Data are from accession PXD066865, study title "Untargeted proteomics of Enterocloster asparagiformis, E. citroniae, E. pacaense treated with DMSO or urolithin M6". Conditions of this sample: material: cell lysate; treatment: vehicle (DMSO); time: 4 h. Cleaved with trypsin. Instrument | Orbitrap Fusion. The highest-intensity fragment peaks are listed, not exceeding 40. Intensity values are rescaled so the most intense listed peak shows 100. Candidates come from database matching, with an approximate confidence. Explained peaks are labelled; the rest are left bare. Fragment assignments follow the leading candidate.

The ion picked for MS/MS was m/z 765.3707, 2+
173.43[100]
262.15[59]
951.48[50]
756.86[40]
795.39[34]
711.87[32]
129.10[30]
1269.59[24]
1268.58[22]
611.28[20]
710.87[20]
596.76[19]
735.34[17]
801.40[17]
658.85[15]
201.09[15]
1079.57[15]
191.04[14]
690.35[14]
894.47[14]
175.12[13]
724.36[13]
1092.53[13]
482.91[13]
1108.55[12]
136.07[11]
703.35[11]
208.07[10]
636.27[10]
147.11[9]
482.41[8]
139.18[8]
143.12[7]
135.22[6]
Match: no peptide assigned
Precursor neutral mass: 1528.727 Da